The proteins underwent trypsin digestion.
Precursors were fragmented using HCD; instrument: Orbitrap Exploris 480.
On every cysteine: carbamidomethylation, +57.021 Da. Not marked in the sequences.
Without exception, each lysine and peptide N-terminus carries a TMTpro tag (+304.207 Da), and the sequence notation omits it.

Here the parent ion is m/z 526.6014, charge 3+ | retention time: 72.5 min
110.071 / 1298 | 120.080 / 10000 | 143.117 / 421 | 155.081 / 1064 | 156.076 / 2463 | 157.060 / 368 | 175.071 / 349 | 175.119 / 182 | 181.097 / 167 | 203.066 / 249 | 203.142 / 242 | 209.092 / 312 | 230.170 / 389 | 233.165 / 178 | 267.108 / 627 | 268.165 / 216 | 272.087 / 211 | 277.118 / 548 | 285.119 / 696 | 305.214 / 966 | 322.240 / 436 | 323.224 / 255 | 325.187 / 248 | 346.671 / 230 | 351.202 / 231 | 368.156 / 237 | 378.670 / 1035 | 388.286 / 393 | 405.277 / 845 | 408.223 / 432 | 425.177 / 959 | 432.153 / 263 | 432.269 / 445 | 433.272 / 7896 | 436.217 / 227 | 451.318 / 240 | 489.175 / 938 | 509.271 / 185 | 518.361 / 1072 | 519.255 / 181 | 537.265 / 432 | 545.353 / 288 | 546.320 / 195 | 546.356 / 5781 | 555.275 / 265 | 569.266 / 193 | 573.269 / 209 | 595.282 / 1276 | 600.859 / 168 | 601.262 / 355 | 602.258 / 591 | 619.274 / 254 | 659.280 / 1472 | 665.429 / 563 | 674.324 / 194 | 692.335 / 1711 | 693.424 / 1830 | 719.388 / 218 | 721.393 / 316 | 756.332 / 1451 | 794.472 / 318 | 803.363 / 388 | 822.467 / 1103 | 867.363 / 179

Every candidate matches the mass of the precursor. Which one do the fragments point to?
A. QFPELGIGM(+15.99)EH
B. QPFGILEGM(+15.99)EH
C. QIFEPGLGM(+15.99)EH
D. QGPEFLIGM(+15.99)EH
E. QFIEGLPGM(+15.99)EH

C fits best. Ion types: b and y; matched: 8 for A, 6 for B, 13 for C, 7 for D and 10 for E.

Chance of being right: 0.99
Labelled peaks:
immonium H: 110.071
immonium F: 120.080
internal PG: 155.081
y1: 156.076
y2-H2O: 267.108
internal PGL: 268.165
internal FE: 277.118
y2: 285.119
cleaved tag: 305.214
internal PGLG: 325.187
y7-CH4SO++: 346.671
y3-CH4SO: 368.156
y7++: 378.670
a1: 405.277
y4-CH4SO: 425.177
y3: 432.153
b1: 433.272
y4: 489.175
a2: 518.361
b2: 546.356
y10++: 573.269
y6-CH4SO: 595.282
internal PGLGM(+15.99)E: 601.262
y5: 602.258
y6: 659.280
a3: 665.429
y7-CH4SO: 692.335
b3: 693.424
y7: 756.332
a4: 794.472
b4: 822.467
y8-H2O: 867.363